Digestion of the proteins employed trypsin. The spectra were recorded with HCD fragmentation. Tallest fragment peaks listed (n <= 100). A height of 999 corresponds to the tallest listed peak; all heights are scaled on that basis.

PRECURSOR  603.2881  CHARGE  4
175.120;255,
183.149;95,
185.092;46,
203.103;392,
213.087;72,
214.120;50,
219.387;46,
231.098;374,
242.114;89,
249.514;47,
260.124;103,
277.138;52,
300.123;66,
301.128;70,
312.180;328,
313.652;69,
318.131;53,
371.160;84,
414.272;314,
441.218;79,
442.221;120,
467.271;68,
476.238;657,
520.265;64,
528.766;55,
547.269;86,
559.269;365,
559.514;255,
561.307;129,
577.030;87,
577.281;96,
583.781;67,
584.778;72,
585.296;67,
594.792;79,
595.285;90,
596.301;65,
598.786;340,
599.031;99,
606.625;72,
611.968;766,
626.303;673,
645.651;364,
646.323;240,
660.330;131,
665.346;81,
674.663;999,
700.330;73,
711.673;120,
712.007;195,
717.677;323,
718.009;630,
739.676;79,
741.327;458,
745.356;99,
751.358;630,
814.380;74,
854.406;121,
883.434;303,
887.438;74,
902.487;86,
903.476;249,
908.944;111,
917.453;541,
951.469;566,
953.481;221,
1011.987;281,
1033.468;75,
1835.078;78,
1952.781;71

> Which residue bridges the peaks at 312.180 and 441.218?
A difference of 129.038 is observed; it matches glutamate (E), residue mass 129.043.

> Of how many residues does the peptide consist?
A total of 22 residues.

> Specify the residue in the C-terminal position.
It is arginine (R).

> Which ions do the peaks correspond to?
[(175.120, "y1 +R"), (312.180, "y2 +H"), (441.218, "y3 +E"), (626.303, "y5 +GQ"), (313.652, "y5(2+)"), (741.327, "y6 +D"), (854.406, "y7 +L"), (951.469, "y8 +P"), (476.238, "y8(2+)"), (917.453, "y16(2+)"), (611.968, "y16(3+)"), (645.651, "y17(3+) +T"), (674.663, "y18(3+) +S"), (717.677, "y19(3+) +E"), (751.358, "y20(3+) +T"), (260.124, "b3 +SAT"), (700.330, "b20(3+)"), (596.301, "y10-17(2+)"), (660.330, "y11-18(2+)"), (908.944, "y16-17(2+)"), (242.114, "b3-18"), (598.786, "prec-18(4+)"), (599.031, "prec-17(4+)"), (203.103, "internal-TE-28"), (213.087, "internal-TE-18"), (231.098, "internal-TE"), (318.131, "internal-TES"), (718.009, "y19(3+) 13C")]

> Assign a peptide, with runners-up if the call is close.
SATESTPGERGEEKPLDGQEHR
Match confidence: 0.99

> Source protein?
Chromodomain-helicase-DNA-binding protein 3 (CHD3, Q12873), residues 1641 to 1662.